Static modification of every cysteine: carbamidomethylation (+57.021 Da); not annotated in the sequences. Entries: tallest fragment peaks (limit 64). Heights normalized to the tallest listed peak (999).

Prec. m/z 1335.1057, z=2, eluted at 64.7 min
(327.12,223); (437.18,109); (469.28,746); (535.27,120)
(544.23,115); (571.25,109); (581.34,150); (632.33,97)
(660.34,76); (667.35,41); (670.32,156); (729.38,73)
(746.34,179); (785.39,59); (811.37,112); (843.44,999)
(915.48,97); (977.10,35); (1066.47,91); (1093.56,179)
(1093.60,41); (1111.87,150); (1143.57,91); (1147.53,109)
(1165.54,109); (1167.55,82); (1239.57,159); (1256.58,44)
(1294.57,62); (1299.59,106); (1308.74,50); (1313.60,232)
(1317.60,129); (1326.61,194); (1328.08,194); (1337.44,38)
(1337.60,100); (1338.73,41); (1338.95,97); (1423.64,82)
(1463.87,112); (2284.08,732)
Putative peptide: VVSTSWSYSWETNPSDPNYPPQK
Confidence in the match: 0.60
Other contenders: something else, probability 0.40
Observed mass: 2668.197 Da
Fragment ions:
469.28  y4
632.33  y5
843.44  y7
1256.58  y11
660.34  b6
1239.57  y11-NH3
670.32  y12-H2O 2+
1165.54  b10-H2O
1294.57  b11-H2O
1326.61  prec-NH3 2+

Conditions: Origin (species): Flavobacterium johnsoniae. Digestion was done with trypsin. Recorded on timsTOF Pro.